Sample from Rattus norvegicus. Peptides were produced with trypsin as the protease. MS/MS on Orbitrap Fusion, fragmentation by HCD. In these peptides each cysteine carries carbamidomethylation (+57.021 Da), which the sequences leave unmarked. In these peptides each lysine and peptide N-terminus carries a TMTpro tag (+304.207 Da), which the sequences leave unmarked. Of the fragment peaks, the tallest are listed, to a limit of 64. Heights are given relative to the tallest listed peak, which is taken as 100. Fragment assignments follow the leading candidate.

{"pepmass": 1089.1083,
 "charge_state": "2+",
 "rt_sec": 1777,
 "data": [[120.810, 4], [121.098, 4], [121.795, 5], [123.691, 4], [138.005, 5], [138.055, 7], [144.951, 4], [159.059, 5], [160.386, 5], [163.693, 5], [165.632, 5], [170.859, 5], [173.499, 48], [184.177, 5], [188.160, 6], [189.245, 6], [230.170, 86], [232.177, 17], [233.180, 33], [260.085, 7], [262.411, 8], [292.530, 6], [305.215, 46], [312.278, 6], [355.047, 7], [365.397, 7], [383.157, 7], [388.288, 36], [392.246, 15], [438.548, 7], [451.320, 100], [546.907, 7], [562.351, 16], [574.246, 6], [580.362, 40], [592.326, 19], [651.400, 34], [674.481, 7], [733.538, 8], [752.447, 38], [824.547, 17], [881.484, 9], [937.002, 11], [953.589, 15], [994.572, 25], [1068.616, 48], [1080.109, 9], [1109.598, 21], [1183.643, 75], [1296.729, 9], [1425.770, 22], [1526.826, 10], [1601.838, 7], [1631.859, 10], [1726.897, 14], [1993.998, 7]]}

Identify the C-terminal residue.
Lysine [K].

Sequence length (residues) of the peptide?
Length: 11 residues.

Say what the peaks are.
451.320 = y1; 580.362 = y2; 651.400 = y3; 752.447 = y4; 881.484 = y5; 994.572 = y6; 1109.598 = y7; 392.246 = b1; 824.547 = b2; 953.589 = b3; 1068.616 = b4; 1183.643 = b5; 592.326 = b5 2+; 1296.729 = b6; 1425.770 = b7; 1526.826 = b8; 1726.897 = b10; 562.351 = y2-H2O; 1080.109 = precursor-H2O 2+; 305.215 = tag ion

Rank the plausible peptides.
{"SKEDDLETAEK": 0.99}